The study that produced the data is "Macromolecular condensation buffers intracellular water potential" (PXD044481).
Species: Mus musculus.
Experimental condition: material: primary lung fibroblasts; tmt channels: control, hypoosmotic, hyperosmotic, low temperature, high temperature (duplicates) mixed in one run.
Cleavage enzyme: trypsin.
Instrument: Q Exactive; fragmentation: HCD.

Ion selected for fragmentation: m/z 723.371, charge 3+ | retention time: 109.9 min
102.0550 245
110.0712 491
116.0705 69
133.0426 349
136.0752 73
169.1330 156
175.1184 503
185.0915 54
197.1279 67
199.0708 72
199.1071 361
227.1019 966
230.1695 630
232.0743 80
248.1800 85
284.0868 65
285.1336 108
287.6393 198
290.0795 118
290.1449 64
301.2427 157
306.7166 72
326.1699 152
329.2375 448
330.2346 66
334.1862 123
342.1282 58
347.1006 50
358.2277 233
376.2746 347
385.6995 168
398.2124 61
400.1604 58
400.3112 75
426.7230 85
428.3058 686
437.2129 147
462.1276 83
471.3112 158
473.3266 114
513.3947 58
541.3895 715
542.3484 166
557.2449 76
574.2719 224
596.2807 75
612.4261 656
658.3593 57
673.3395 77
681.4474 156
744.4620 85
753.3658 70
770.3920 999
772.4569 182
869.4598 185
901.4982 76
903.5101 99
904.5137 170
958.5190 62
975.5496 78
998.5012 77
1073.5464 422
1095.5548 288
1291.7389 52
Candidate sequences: {"(tmt)-VVIAC(cam)EGDPEVPVHFDR": "99%"}
Monoisotopic mass: 2167.0935 Da
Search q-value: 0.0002
Protein: Ribonuclease 4 (Rnase4, Q9JJH1)
Position in protein: 132-148
Order not shown by the fragments: none
Identified fragments: 175.1184 -> y_1 | 290.1449 -> y_2 | 437.2129 -> y_3 | 574.2719 -> y_4 | 287.6393 -> y_4²⁺ | 673.3395 -> y_5 | 770.3920 -> y_6 | 385.6995 -> y_6²⁺ | 869.4598 -> y_7 | 998.5012 -> y_8 | 1095.5548 -> y_9 | 329.2375 -> b_1 | 428.3058 -> b_2 | 541.3895 -> b_3 | 612.4261 -> b_4 | 772.4569 -> b_5 | 901.4982 -> b_6 | 958.5190 -> b_7 | 1073.5464 -> b_8 | 557.2449 -> y_4-NH3 | 753.3658 -> y_6-NH3 | 426.7230 -> y_7-NH3²⁺ | 301.2427 -> a_1 | 400.3112 -> a_2 | 513.3947 -> a_3 | 744.4620 -> a_5 | 169.1330 -> internal-VP-CO | 197.1279 -> internal-VP | 199.1071 -> internal-PE-CO | 227.1019 -> internal-PE | 232.0743 -> internal-AC(cam) | 285.1336 -> internal-HF | 290.0795 -> internal-C(cam)E | 326.1699 -> internal-PEV | 334.1862 -> internal-PVH | 342.1282 -> internal-DPE | 347.1006 -> internal-C(cam)EG | 400.1604 -> internal-HFD | 462.1276 -> internal-C(cam)EGD | 596.2807 -> internal-PVHFD | 102.0550 -> imm(E) | 110.0712 -> imm(H) | 133.0426 -> imm(C(cam)) | 230.1695 -> tag ion